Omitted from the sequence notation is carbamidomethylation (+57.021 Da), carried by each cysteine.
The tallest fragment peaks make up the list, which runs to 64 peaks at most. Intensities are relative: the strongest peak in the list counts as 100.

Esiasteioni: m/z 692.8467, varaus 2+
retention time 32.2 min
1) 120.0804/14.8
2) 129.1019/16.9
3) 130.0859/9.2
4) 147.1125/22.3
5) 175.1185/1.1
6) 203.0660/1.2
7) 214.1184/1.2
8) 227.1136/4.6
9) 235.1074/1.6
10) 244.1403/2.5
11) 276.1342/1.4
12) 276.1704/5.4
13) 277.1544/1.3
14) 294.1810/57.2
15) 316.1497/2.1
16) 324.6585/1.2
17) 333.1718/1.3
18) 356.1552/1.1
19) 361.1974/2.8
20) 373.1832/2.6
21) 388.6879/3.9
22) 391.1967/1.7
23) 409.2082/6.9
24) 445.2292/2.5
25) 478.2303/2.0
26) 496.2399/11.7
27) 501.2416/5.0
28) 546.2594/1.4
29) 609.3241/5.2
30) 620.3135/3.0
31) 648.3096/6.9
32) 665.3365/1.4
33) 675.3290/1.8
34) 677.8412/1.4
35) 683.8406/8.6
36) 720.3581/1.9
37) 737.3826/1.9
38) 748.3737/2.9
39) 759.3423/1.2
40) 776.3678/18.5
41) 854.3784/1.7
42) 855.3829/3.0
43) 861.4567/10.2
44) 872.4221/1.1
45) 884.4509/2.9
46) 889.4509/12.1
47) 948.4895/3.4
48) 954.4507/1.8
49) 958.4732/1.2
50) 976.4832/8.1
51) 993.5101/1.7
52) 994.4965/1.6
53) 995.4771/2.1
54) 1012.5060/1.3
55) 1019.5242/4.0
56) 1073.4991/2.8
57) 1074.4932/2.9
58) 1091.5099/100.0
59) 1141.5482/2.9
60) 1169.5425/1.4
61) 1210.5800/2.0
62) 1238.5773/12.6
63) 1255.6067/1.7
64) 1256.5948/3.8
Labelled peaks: 147.11 [y1 +K], 294.18 [y2 +F], 409.21 [y3 +D], 496.24 [y4 +S], 609.32 [y5 +L], 737.38 [y6 +Q], 884.45 [y7 +F], 1012.51 [y8 +Q], 1141.55 [y9 +E], 244.14 [b2 +SR], 373.18 [b3 +E], 501.24 [b4 +Q], 648.31 [b5 +F], 324.66 [b5 2+], 776.37 [b6 +Q], 388.69 [b6 2+], 889.45 [b7 +L], 445.23 [b7 2+], 976.48 [b8 +S], 1091.51 [b9 +D], 546.26 [b9 2+], 1238.58 [b10 +F], 129.10 [y1-H2O], 130.09 [y1-NH3], 276.17 [y2-H2O], 277.15 [y2-NH3], 391.20 [y3-H2O], 478.23 [y4-H2O], 720.36 [y6-NH3], 994.50 [y8-H2O], 995.48 [y8-NH3], 227.11 [b2-NH3], 356.16 [b3-NH3], 759.34 [b6-NH3], 872.42 [b7-NH3], 958.47 [b8-H2O], 1073.50 [b9-H2O], 1074.49 [b9-NH3], 620.31 [a5], 748.37 [a6], 861.46 [a7], 948.49 [a8], 1210.58 [a10], 683.84 [p-H2O 2+], 203.07 [SD internal], 276.13 [QF internal], 316.15 [LSD internal], 120.08 [imm. F]
Potential peptides: {"SREQFQLSDFK": "confident, 99%"}
Chemical formula: C61H93N17O20
Matched intensity: 93%
Cleavages seen: 9 of 10
Precursor neutral mass: 1383.679 Da
Stretches of unproven order: S1-R2

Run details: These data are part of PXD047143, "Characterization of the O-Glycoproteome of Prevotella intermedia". Organism: Prevotella intermedia ATCC 25611 = DSM 20706. Experimental condition: strain: ATCC 25611. Proteins were subjected to digestion with trypsin. Recorded on Orbitrap Fusion Lumos.